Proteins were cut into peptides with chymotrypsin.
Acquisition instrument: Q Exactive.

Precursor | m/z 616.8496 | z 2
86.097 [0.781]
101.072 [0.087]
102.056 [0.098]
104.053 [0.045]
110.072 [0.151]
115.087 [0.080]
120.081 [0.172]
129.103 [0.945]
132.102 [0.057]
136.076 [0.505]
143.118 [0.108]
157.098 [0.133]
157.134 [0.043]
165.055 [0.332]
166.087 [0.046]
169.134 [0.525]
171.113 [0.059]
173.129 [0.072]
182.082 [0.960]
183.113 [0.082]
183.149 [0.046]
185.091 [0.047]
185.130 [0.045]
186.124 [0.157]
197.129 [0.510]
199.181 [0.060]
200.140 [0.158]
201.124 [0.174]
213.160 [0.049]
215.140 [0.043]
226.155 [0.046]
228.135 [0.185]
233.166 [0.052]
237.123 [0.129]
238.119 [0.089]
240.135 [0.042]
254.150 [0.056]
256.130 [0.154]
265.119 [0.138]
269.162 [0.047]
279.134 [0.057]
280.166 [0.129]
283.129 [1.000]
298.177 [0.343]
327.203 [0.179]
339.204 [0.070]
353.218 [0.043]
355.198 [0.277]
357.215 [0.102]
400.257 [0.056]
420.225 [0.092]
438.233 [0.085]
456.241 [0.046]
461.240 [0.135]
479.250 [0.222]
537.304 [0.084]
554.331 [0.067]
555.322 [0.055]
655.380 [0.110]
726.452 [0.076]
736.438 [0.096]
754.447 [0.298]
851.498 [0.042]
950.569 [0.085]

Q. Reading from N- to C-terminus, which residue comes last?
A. Tyrosine, symbol Y.

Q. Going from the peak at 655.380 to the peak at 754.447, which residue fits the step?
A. For a gap of 99.067, the match is valine (V), with residue mass 99.068.

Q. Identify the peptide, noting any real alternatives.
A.
  AKSLPSAVPVTY [firm]

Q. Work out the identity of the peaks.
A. 86.097 immonium L/I, 136.076 immonium Y, 143.118 int AV-CO, 157.098 int PS-CO, 169.134 int VP-CO, 171.113 int AV, 173.129 int SL-CO, 182.082 y1, 183.113 b2-NH3, 185.091 int PS, 197.129 int VP, 200.140 b2, 201.124 int SL, 238.119 int PSA-H2O, 256.130 int PSA, 265.119 y2-H2O, 269.162 b3-H2O, 280.166 int SLP-H2O, 283.129 y2, 298.177 int SLP, 355.198 int PSAV, 400.257 b4, 461.240 y4-H2O, 479.250 y4, 655.380 b7, 726.452 a8, 736.438 b8-H2O, 754.447 b8, 851.498 b9, 950.569 b10

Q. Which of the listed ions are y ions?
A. y1, y2 and y4.